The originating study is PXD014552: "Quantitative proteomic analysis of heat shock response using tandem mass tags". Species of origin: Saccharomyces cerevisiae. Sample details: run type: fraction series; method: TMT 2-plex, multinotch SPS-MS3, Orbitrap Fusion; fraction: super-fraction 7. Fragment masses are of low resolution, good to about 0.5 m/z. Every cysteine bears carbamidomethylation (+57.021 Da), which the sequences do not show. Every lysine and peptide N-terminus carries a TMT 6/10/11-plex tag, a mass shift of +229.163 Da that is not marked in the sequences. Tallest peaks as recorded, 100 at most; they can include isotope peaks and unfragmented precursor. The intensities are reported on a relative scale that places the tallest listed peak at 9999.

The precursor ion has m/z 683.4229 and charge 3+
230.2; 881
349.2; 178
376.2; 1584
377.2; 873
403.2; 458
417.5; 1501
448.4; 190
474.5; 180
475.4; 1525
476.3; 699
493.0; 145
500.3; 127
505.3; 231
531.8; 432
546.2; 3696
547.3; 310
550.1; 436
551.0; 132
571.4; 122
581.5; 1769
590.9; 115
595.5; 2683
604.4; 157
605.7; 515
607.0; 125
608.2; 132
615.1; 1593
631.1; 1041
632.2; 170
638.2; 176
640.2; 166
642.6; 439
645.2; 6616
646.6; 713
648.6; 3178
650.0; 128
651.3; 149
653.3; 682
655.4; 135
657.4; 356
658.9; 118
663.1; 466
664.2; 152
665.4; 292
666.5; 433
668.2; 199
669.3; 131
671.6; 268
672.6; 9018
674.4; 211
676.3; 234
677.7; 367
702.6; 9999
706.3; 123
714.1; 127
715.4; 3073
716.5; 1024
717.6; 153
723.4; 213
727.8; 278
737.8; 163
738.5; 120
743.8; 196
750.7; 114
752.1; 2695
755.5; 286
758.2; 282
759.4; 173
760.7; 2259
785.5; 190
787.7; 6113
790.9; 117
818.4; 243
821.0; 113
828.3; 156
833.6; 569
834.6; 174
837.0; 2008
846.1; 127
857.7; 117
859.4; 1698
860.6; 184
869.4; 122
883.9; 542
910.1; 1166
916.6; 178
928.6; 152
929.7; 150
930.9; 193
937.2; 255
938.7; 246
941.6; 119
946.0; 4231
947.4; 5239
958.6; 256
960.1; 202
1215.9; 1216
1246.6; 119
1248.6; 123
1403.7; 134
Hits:
#1 FVKPCVVDVAVK [99%]
PTMs: only the fixed ones; Formula: C87[13C]12H165N18[15N]3O22S; Monoisotopic mass: 2047.2472 Da; Precursor mass error: -0.2 ppm; Intensity explained: 48%; From protein: C-22 sterol desaturase ERG5 (ERG5, P54781); Species: Saccharomyces cerevisiae; Precursor neutral mass: 2047.247 Da; Order taken from the database: F1-K3, P4-C5
Ion assignments: 702.6 [b8^2]; 645.2 [b7^2 or y4]; 787.7 [b10^2]; 546.2 [y3]; 752.1 [b9^2]; 595.5 [b6^2]; 760.7 [y5]; 837.0 [b11^2 or y11^2]; 859.4 [y6]; 376.2 [y1]; 475.4 [y2]; 417.5 [b3^2]; 1215.9 [y9]; 833.6 [b3]; 677.7 [precursor-H2O^3]; 547.3 [y3+i]; 958.6 [y7]; 860.6 [y6+i]; 834.6 [b3+i]